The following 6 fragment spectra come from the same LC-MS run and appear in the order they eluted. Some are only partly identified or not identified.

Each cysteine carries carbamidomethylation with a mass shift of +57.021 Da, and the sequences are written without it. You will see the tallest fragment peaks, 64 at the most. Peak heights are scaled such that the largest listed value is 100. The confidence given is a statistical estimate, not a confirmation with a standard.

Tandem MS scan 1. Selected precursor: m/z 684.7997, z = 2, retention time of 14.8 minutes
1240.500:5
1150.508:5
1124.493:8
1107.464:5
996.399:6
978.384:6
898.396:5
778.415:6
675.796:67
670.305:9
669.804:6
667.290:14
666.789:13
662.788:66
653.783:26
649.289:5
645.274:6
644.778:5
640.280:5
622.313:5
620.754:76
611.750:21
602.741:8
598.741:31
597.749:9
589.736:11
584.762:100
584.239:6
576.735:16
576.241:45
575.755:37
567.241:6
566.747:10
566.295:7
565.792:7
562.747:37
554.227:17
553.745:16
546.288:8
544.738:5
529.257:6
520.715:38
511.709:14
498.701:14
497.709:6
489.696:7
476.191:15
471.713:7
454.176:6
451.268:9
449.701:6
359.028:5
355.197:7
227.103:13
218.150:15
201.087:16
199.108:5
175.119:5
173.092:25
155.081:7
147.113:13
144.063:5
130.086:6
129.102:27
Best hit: AEPEKTEGAAEAK with a calcium ion in place of two protons (+37.947 Da) (unlocalised), probability 0.90
Source protein: Brain acid soluble protein 1 (BASP1, P80723)
Fragment ions: 147.113 y1, 218.150 y2, 546.288 y6, 584.762 y11(2+), 649.289 y12(2+), 201.087 b2, 476.191 b9(2+), 511.709 b10(2+), 611.750 b12(2+), 129.102 y1-18, 130.086 y1-17, 529.257 y6-17, 1150.508 y11-18, 575.755 y11-18(2+), 640.280 y12-18(2+), 602.741 b12-18(2+), 173.092 a2, 675.796 precursor-18(2+), 199.108 internal EP-28, 227.103 internal EP

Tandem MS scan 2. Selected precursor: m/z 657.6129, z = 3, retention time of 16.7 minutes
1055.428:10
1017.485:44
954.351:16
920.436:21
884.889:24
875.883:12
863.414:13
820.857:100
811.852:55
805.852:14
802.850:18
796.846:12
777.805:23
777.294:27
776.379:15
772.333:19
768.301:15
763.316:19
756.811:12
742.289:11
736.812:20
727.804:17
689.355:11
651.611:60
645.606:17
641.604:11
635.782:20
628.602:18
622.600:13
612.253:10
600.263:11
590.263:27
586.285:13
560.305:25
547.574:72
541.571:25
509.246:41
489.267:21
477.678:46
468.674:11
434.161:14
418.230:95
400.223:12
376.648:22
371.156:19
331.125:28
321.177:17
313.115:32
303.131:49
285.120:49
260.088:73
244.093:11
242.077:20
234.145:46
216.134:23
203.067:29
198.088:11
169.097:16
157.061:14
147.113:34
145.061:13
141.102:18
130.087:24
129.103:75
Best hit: SDGAPASDSKPGSSEAAPSSK with a calcium ion in place of two protons (+37.947 Da) (unlocalised), probability 0.90
Source protein: Brain acid soluble protein 1 (BASP1, P80723)
Fragment ions: 147.113 y1, 234.145 y2, 321.177 y3, 418.230 y4, 489.267 y5, 560.305 y6, 776.379 y8, 863.414 y9, 920.436 y10, 1017.485 y11, 509.246 y11(2+), 736.812 y15(2+), 772.333 y16(2+), 820.857 y17(2+), 884.889 y19(2+), 590.263 y19(3+), 628.602 y20(3+), 203.067 b2, 260.088 b3, 331.125 b4, 954.351 b10, 477.678 b10(2+), 129.103 y1-18, 130.087 y1-17, 216.134 y2-18, 400.223 y4-18, 727.804 y15-18(2+), 811.852 y17-18(2+), 875.883 y19-18(2+), 242.077 b3-18, 313.115 b4-18, 468.674 b10-18(2+), 768.301 b17-18(2+), 303.131 a4, 651.611 precursor-18(3+), 141.102 internal AP-28, 145.061 internal GS, 169.097 internal AP, 244.093 internal DGA

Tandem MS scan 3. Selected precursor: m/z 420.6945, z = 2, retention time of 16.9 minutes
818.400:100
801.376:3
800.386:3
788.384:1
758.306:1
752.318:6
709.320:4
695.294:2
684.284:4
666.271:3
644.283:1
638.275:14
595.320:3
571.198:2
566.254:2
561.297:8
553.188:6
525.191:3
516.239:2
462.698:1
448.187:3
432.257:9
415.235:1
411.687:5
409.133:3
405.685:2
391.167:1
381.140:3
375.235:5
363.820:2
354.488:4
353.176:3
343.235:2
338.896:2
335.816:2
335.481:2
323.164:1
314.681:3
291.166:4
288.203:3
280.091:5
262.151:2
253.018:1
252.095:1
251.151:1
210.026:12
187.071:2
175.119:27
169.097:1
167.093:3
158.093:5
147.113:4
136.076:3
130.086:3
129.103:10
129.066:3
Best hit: AGEEGSIR and a sodium ion in place of a proton (+21.982 Da), position not fixed by the fragments, probability 0.90
Source protein: Cell adhesion molecule 1 (CADM1, Q9BY67)
Fragment ions: 175.119 y1, 288.203 y2, 375.235 y3, 432.257 y4, 561.297 y5, 129.066 b2, 280.091 b3, 409.133 b4, 553.188 b6, 666.271 b7, 158.093 y1-17, 415.235 y4-17, 695.294 y6-17, 752.318 y7-17, 252.095 a3, 381.140 a4, 525.191 a6, 638.275 a7, 411.687 precursor-18(2+)

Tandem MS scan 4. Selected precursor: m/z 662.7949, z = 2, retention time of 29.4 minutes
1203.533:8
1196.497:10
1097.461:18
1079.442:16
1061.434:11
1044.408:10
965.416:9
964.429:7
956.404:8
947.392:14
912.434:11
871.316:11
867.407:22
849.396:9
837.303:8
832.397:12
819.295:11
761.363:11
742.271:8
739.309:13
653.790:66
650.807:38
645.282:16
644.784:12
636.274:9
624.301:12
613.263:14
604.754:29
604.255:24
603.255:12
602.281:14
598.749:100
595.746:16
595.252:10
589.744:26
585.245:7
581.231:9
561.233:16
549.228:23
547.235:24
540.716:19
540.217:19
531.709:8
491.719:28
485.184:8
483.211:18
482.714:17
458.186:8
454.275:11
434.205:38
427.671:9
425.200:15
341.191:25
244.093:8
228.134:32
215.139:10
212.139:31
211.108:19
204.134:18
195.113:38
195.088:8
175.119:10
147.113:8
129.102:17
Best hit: no peptide assigned

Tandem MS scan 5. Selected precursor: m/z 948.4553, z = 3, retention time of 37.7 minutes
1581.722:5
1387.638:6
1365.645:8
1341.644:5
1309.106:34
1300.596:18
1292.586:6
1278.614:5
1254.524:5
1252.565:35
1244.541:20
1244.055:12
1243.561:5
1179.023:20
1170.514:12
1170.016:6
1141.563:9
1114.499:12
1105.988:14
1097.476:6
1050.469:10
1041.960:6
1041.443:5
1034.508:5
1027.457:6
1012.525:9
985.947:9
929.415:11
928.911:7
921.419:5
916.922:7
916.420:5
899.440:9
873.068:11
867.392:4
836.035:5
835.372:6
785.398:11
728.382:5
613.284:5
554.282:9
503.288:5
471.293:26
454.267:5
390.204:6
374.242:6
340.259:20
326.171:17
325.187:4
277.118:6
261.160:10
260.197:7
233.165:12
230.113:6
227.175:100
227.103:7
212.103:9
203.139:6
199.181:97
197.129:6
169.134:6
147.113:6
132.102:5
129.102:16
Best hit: unassigned

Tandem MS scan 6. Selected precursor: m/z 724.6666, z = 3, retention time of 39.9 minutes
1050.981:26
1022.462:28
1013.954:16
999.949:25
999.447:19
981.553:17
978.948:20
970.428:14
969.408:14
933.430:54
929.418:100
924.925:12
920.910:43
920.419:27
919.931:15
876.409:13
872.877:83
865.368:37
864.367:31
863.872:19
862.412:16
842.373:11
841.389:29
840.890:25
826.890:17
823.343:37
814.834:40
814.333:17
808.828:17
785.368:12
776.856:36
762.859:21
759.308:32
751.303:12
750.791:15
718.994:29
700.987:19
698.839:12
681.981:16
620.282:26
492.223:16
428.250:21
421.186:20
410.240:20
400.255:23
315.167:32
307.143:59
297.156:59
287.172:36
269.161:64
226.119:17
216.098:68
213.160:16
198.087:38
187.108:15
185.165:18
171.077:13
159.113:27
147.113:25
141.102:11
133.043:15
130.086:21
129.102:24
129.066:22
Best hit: AGSVLVQAGPWVGYEQANCK + a calcium ion in place of two protons (+37.947 Da) (site open), probability 0.90
Source protein: Beta-crystallin B2 (CRYBB2, P43320)
Fragment ions: 147.113 y1, 307.143 y2, 421.186 y3, 492.223 y4, 620.282 y5, 759.308 y13(2+), 823.343 y14(2+), 872.877 y15(2+), 929.418 y16(2+), 978.948 y17(2+), 1022.462 y18(2+), 681.981 y18(3+), 1050.981 y19(2+), 700.987 y19(3+), 129.066 b2, 216.098 b3, 315.167 b4, 428.250 b5, 129.102 y1-18, 130.086 y1-17, 750.791 y13-17(2+), 814.333 y14-18(2+), 814.834 y14-17(2+), 863.872 y15-18(2+), 864.367 y15-17(2+), 920.419 y16-18(2+), 920.910 y16-17(2+), 1013.954 y18-17(2+), 198.087 b3-18, 297.156 b4-18, 410.240 b5-18, 287.172 a4, 400.255 a5, 718.994 precursor-17(3+), 159.113 internal SV-28, 185.165 internal VL-28, 187.108 internal SV, 213.160 internal VL, 226.119 internal AGP, 133.043 immonium C(cam)

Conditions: Derived from Homo sapiens. Conditions of this sample: material: lens fiber cells; extract: urea-insoluble fraction. Protein digestion was performed with trypsin. How were the spectra acquired? On Q Exactive, using HCD.